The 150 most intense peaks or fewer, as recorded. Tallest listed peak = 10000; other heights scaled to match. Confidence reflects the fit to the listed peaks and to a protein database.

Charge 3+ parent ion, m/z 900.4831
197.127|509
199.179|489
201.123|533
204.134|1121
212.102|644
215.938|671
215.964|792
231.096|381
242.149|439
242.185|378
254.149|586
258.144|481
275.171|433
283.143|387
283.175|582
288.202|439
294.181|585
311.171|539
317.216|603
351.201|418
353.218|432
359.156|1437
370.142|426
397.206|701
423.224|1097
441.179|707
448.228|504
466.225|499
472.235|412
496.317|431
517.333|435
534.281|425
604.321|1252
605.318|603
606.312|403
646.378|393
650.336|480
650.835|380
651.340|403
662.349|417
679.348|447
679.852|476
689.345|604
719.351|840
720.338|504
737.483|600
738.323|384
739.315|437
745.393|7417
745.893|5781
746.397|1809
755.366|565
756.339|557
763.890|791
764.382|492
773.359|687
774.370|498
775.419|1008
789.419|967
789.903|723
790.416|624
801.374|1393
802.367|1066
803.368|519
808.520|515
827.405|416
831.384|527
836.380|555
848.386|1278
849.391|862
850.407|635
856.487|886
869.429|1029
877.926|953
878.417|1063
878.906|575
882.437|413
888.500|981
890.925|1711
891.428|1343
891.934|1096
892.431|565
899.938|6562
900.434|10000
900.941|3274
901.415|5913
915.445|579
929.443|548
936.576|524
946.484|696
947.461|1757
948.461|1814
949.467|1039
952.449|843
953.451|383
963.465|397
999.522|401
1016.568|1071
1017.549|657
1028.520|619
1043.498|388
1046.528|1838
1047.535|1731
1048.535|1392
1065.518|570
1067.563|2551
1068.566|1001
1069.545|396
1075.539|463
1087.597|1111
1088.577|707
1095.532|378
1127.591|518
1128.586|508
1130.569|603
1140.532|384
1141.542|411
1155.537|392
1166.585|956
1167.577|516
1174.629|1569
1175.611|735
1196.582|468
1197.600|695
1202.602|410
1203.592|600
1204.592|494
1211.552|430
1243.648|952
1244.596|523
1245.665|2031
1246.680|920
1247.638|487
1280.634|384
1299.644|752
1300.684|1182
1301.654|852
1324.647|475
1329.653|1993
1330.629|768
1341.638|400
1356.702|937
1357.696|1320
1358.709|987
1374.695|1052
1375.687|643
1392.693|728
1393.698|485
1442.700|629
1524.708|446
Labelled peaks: y2 204.134, y3 317.216, y5 517.333, y6 646.378, y7 775.419, y8 888.500, y9 1016.568, y10 1087.597, y11 1174.629, y12 1245.665, y13 1374.695, y16++ 882.437, b2 242.185, b7 737.483, b8 808.520, b9 936.576, y9-NH3 999.522, y13-H2O 1356.702, y13-NH3 1357.696, y13-NH3++ 679.348, y20-NH3++ 1065.518, y13-NH3++ 13C 679.852, y13-NH3 13C 1358.709, y13 13C 1375.687
Peptide matches:
* KLPLTALAQNM(ox)QEASAQLEESLLGK	99%
Modified residues: oxidation on M11; Elemental formula: C116H199N31O40S; Calculated monoisotopic mass: 2698.4211 Da; Precursor error: +2.3 ppm; Backbone bonds with an ion: 15 of 24; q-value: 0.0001; Precursor neutral mass: 2698.427 Da
Further peaks fit a co-eluting peptide: TEQIYTLNMQLDFGK/2 at m/z 900.95, with b2 231.096, y3 351.201, b3 359.156, y4 466.225, b4 472.235, y8 952.449, y10 1166.585, y11 1329.653

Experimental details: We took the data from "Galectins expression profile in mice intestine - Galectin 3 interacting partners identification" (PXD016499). The specimen is from Mus musculus. Digested with trypsin. The fragments were produced by HCD.